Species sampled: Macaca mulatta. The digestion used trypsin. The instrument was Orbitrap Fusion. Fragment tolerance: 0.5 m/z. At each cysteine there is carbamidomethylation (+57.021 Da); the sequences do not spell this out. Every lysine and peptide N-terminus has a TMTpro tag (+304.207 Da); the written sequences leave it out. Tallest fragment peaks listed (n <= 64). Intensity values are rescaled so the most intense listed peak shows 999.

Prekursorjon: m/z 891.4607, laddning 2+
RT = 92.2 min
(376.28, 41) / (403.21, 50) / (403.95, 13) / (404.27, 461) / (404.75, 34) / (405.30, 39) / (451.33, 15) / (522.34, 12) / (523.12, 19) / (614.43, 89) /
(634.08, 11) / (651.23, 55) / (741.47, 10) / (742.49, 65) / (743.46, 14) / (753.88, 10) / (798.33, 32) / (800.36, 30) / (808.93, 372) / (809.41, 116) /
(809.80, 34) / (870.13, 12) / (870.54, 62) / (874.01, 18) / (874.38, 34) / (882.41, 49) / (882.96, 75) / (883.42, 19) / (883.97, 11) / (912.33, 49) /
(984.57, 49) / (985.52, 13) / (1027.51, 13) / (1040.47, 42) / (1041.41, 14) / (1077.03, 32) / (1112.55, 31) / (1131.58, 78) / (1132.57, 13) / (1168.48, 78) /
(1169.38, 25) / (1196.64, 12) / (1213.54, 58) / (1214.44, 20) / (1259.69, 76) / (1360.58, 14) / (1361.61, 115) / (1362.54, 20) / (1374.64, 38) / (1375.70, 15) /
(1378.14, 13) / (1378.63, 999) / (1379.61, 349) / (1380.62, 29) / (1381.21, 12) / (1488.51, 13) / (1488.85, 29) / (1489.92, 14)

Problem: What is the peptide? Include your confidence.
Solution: VPLQQNFQDNQF
Chance of being right: 0.99

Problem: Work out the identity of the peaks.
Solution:
ion	m/z
y5	651.23
y6	798.33
y7	912.33
y8	1040.47
y9	1168.48
y11	1378.63
b1	404.27
b3	614.43
b4	742.49
b5	870.54
b6	984.57
b7	1131.58
b8	1259.69
b9	1374.64
b10	1488.85
y11-NH3	1361.61
a1	376.28
precursor-H2O^2	882.41
b4 M+1	743.46
b6 M+1	985.52
y8 M+1	1041.41
b7 M+1	1132.57
y9 M+1	1169.38
y11-NH3 M+1	1362.54
b9 M+1	1375.70
y11 M+1	1379.61
b10 M+1	1489.92